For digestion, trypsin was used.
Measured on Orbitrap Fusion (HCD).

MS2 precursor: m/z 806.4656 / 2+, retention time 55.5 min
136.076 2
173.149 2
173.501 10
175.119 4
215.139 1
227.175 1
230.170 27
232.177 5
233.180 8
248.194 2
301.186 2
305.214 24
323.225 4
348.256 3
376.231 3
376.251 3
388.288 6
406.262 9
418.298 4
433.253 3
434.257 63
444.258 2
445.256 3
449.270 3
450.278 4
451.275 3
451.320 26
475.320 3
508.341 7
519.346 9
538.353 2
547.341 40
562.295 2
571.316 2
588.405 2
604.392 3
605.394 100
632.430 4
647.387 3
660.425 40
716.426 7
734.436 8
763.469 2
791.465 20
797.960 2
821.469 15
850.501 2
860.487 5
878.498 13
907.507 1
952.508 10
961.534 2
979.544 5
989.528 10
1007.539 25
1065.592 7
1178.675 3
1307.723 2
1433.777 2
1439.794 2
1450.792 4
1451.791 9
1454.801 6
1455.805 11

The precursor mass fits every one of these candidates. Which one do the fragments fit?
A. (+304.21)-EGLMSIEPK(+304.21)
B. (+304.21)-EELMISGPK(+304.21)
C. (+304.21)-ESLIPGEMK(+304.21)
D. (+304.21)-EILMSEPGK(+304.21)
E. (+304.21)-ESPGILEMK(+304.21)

D

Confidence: 99%
Interpreted peaks: 605.394 y3, 434.257 b1, 547.341 b2, 660.425 b3, 451.320 y1, 1007.539 b6, 305.214 whole tag, 791.465 b4, 821.469 y5, 878.498 b5, 989.528 b6-H2O, 952.508 y6, 406.262 a1, 519.346 a2, 734.436 y4, 716.426 y4-H2O, 1065.592 y7, 508.341 y2, 979.544 a6, 860.487 b5-H2O, 632.430 a3, 1178.675 y8, 850.501 a5, 763.469 a4, 797.960 precursor-NH3^2, 227.175 internal-IL